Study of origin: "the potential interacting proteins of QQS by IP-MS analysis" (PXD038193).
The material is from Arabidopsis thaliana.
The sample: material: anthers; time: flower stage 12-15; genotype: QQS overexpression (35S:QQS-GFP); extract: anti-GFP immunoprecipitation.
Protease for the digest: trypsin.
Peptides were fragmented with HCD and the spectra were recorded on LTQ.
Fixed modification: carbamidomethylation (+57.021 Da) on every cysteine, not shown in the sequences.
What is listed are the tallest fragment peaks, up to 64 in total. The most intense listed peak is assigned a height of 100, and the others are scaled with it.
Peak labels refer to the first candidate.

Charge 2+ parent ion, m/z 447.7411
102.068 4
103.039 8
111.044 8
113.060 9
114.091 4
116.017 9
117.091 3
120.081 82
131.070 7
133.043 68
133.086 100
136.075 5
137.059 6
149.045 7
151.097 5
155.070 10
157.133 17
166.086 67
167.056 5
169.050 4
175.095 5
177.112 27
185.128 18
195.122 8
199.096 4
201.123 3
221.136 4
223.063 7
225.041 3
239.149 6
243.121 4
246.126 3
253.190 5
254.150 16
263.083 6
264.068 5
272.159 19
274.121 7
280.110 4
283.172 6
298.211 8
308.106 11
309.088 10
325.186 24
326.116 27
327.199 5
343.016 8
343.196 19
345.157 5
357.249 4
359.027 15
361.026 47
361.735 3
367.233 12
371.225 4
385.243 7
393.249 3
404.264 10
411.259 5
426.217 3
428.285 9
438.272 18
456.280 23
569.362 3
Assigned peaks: y1 166.086, y2 326.116, b2 185.128, b3 298.211, b4 385.243, b5 456.280, b6 569.362, y2-H2O 308.106, b4-H2O 367.233, b5-H2O 438.272, a2 157.133, a4 357.249, a5 428.285, ALS-H2O internal 254.150, ALS internal 272.159, ALSA internal 343.196, ALC internal 345.157, imm F 120.081, imm C(cam) 133.043
Peptide call: LALSALCF
Certainty: 99%
Mods: only the fixed ones; Formula: C41H67N9O11S; Monoisotopic mass: 893.4681 Da; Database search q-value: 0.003; Precursor neutral mass: 893.468 Da; Termini: one end was not made by the enzyme; Stretches of unproven order: L1-A2